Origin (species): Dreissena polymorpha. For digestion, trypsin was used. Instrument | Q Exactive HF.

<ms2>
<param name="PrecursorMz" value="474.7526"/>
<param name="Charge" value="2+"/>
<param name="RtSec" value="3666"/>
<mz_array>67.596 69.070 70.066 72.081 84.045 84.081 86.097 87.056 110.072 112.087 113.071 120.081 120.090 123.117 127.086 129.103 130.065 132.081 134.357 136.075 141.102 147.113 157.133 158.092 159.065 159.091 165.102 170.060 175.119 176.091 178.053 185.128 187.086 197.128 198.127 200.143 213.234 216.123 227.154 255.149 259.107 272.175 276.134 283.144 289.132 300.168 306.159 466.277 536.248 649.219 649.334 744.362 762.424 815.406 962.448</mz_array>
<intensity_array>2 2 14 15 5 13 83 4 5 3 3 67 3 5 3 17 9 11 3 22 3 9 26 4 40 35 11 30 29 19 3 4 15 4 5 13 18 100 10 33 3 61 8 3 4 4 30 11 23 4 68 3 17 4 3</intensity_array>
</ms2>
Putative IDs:
#1 WIITEMR [firm, 99%]
Modified residues: none
Theoretical neutral mass: 947.4899 Da
Error: +0.8 ppm
Explained intensity: 39%
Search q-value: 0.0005
From protein: Deoxynucleoside kinase domain-containing protein (DPMN_063211, A0A9D4CB94)
Residues: 231-237
Taxon: Dreissena polymorpha
Observed mass: 947.491 Da
Stretches of unproven order: T4-E5
What each peak is: y1 +R = 175.12, y2 +M = 306.16, y4 +TE = 536.25, y5 +I = 649.33, y6 +I = 762.42, b2 +WI = 300.17, y1-NH3 = 158.09, y2-NH3 = 289.13, a2 = 272.18, imm E-H2O = 84.05, imm L/I = 86.10, imm R-NH3 = 112.09, imm W = 159.09